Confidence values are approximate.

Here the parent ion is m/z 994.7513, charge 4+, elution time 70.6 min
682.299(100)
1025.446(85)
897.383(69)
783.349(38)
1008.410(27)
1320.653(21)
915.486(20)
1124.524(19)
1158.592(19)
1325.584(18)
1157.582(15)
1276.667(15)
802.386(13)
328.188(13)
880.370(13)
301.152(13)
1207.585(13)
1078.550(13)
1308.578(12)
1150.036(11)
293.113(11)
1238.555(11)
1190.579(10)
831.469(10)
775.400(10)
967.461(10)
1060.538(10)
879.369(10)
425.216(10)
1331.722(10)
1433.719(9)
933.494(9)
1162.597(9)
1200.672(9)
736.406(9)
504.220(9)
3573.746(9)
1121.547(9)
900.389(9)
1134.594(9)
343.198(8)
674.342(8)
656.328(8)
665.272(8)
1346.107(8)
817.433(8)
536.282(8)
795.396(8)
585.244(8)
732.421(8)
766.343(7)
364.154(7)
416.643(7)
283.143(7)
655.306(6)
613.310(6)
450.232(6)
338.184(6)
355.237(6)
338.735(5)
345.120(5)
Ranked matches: {"IVDSGTTQLYEISNPVVGEHLVTVVSNVQNTPC(+57.02)SYR": "99%"}
Mods: carbamidomethylation on C33
Formula: C172H275N47O59S
Error: +1.9 ppm
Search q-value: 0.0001
Explained peaks: 682.299 y(5); 1025.446 y(8); 897.383 y(7); 783.349 y(6); 1008.410 y(8)-NH3; 1320.653 b(12); 915.486 b(9); 1124.524 y(9); 1325.584 y(11); 1276.667 b(24)++; 802.386 b(8); 328.188 b(3); 880.370 y(7)-NH3; 301.152 internal-VSN; 1207.585 b(11); 1078.550 b(10); 1308.578 y(11)-NH3; 293.113 internal-YE; 1238.555 y(10); 1190.579 b(11)-NH3; 1060.538 b(10)-H2O; 879.369 y(7)-H2O; 425.216 y(3); 504.220 y(8)-H2O++; 1121.547 y(20)-NH3++; 343.198 internal-TQL; 674.342 b(7); 656.328 b(7)-H2O; 665.272 y(5)-NH3; 585.244 y(4); 283.143 internal-VSN-H2O; 338.184 y(2)

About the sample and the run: The protein sample was treated with trypsin for digestion. For these spectra the fragmentation method was HCD.